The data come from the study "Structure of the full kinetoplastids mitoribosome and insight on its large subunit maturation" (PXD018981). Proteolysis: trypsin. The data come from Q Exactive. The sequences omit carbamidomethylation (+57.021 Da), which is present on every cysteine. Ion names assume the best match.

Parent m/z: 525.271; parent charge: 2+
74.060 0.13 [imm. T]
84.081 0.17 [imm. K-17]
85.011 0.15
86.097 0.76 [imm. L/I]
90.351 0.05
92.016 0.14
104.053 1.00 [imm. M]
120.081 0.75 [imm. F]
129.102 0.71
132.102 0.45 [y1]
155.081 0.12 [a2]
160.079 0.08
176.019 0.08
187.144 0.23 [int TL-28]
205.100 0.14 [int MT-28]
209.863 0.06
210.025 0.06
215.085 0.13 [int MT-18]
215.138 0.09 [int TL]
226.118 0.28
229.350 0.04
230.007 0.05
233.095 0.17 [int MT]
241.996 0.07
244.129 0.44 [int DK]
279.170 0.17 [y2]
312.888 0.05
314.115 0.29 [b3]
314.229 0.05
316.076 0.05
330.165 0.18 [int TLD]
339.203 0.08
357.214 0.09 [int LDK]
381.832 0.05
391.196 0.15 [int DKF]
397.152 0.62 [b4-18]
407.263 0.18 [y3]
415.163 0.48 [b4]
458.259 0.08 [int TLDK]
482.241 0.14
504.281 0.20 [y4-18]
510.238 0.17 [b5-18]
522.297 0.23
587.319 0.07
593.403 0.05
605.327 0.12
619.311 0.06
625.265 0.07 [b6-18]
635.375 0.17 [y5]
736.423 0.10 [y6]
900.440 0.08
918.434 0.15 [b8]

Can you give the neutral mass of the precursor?
1048.527 Da, which is the difference m/z − 1.00728 multiplied by 2.

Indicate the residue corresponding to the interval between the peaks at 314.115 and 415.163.
The gap equals 101.048 and corresponds to threonine (T), which has a residue mass of 101.048.

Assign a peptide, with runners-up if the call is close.
[Gln->pyro-Glu]-QAMTLDKFL, 99%

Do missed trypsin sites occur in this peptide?
missed=1; after K7.

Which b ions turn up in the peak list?
b3, b4 and b8.

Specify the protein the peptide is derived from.
Uncharacterized protein (C4B63_21g41, A0A2V2VGP1, Trypanosoma cruzi), residues 178 to 186 (other genes whose proteins hold it: 2).